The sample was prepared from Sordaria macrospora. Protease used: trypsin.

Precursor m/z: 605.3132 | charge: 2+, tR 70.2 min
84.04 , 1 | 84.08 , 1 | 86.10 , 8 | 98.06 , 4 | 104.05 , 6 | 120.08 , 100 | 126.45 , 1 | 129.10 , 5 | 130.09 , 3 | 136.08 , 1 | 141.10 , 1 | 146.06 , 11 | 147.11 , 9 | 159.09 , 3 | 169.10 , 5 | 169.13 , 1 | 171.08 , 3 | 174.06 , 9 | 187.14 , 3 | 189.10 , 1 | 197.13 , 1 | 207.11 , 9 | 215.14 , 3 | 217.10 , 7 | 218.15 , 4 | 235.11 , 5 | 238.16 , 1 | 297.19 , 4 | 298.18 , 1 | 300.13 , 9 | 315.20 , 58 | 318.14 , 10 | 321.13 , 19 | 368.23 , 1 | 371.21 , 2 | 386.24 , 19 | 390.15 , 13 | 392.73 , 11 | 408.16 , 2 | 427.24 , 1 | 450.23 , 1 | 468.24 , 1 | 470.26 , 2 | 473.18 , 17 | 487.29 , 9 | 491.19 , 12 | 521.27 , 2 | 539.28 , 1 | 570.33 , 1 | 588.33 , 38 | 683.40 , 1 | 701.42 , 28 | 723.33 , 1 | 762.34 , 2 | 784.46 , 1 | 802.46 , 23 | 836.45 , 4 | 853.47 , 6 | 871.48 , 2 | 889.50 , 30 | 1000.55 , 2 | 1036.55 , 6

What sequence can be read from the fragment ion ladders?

The 2+ precursor ion, m/z 605.3132, has neutral mass 1208.612 Da.

y ladder from the C-terminus, baseline water + proton = 19.018:
y1 147.11: +128.09 = K
y2 218.15: +71.04 = A
y3 315.20: +97.05 = P
y4 386.24: +71.04 = A
y5 487.29: +101.05 = T
y6 588.33: +101.04 = T
y7 701.42: +113.09 = L/I
y8 802.46: +101.04 = T
y9 889.50: +87.04 = S
Subtract the last y ion from the whole peptide (MH+): 320.12 = a gap that this step does not resolve

The b ions, taken from the N-terminus, build up from a proton (1.007):
b1 174.06: +173.05 = M with the terminal +42.01
b2 321.13: +147.07 = F
b3 408.16: +87.03 = S
b(n) 723.33: +315.17 = a gap that this step does not resolve

The spectrum matches [Acetyl]-MFSTITTAPAK, whose calculated mass is 1208.611 Da. Caveat: nothing in these steps tells L from I.

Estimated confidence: firm
Ion assignments: {"K-NH3 immonium": 84.08, "L/I immonium": 86.10, "M immonium": 104.05, "F immonium": 120.08, "y1-H2O": 129.10, "y1-NH3": 130.09, "int. AP-CO": 141.10, "a1": 146.06, "y1": 147.11, "int. AP": 169.10, "b1": 174.06, "int. TI-CO": 187.14, "int. TI-H2O": 197.13, "int. FS-CO": 207.11, "int. TI": 215.14, "int. FS-H2O": 217.10, "y2": 218.15, "int. FS": 235.11, "y3-H2O": 297.19, "y3-NH3": 298.18, "y3": 315.20, "b2": 321.13, "y4": 386.24, "b3-H2O": 390.15, "y8-H2O++": 392.73, "b3": 408.16, "y5-NH3": 470.26, "y5": 487.29, "b4-H2O": 491.19, "y6-H2O": 570.33, "y6": 588.33, "y7-H2O": 683.40, "y7": 701.42, "b6": 723.33, "y8-H2O": 784.46, "y8": 802.46, "y9-H2O": 871.48, "y9": 889.50}